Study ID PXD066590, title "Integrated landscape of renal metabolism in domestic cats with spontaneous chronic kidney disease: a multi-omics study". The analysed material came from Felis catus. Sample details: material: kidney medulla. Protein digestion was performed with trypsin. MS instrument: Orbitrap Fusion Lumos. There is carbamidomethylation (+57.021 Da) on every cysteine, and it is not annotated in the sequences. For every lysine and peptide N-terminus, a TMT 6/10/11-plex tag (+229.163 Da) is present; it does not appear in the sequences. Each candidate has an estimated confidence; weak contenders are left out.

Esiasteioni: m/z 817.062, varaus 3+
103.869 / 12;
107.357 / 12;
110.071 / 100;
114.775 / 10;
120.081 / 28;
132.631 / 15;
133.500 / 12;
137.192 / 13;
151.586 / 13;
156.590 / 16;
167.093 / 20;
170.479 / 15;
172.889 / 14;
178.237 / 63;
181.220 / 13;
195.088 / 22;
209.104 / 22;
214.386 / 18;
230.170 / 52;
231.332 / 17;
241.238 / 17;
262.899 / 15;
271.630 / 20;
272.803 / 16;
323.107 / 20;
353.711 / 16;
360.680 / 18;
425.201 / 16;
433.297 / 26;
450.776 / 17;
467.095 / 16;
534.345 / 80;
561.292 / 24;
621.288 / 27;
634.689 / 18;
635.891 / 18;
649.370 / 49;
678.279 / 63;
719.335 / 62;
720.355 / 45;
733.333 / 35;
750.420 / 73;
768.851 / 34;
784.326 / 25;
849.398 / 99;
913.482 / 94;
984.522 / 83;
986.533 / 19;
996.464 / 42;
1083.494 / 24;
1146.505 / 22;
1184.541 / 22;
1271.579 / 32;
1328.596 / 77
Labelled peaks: immonium H (110.071); immonium F (120.081); internal GH-CO (167.093); internal GH (195.088); internal HA (209.104); intact tag (230.170); y2 (433.297); y3 (534.345); y8 2+ (561.292); b4 (621.288); y4 (649.370); b5 (720.355); b12 2+ (733.333); y5 (750.420); b13 2+ (768.851); b6 (849.398); y6 (913.482); y7 (984.522); b7 (996.464); b8 (1083.494); b9 (1184.541); b10 (1271.579); b11 (1328.596)
Best match: SCSGVEFSTSGHAYTDTGK
Confidence in the match: very strong
Close rivals: none
Formula: C98[13C]8H163N25[15N]2O37S; Calculated monoisotopic mass: 2448.1633 Da; Intensity explained: 63%; Protein match: Non-selective voltage-gated ion channel VDAC3 (VDAC3, A0ABI7ZET3); Precursor neutral mass: 2448.164 Da; Residues the ladder does not order: S1-G4, G18-K19